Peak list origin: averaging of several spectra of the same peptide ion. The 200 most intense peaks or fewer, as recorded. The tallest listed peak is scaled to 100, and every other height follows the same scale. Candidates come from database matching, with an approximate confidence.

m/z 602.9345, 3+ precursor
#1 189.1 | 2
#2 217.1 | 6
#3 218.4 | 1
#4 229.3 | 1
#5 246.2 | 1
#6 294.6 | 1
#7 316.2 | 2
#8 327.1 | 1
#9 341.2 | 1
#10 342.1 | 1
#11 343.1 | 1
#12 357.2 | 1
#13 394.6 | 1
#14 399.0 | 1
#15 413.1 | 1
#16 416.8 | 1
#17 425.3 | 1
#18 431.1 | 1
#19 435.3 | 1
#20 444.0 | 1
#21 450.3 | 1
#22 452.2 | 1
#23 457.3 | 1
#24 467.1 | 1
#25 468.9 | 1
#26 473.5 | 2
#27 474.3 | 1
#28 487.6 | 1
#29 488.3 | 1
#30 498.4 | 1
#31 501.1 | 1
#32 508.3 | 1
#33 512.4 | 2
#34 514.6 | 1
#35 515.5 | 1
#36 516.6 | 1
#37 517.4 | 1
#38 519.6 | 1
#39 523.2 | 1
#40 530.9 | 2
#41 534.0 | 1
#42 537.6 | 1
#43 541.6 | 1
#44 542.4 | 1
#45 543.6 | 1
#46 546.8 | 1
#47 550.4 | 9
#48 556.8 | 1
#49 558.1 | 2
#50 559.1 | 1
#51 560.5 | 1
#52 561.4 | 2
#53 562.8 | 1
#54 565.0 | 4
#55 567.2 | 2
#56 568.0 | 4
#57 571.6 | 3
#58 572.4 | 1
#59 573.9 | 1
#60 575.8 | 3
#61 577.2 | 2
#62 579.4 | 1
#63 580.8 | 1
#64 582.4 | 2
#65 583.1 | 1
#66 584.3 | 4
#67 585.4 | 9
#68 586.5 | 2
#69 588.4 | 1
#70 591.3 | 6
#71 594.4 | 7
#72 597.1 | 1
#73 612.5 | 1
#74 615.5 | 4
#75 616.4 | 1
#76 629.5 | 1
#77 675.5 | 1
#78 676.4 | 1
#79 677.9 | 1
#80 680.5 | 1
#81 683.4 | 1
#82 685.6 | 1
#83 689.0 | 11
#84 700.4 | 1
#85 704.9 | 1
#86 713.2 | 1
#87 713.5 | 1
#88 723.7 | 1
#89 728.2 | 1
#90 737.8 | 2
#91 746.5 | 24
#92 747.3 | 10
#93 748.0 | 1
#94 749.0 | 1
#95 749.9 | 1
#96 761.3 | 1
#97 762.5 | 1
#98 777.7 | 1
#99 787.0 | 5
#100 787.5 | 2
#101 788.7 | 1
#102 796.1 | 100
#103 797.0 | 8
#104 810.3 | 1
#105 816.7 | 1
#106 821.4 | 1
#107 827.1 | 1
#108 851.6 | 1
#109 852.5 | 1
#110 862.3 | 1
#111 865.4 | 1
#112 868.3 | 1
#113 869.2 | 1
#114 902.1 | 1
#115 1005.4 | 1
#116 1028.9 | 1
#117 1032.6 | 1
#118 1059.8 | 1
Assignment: SEVDFTTEANNSEHAR
ID confidence: strong, 90%
Calculated monoisotopic mass: 1805.7816 Da
Intensity explained: 57%
Organism: Schizosaccharomyces pombe
Order taken from the database: S1-E2, T7-S12, E13-R16
What each peak is: 512.4 y4; 565.0 y10 2+; 615.5 y11 2+ +T; 689.0 y12 2+ +F; 746.5 y13 2+ +D; 796.1 y14 2+ +V; 217.1 b2 +SE; 582.4 y5-NH3; 787.0 y14-H2O 2+; 189.1 a2; 550.4 a5

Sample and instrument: Taxonomy: Schizosaccharomyces pombe. Fragmentation was done with CID. Fragments were measured at unit resolution, so match them within 0.5 m/z.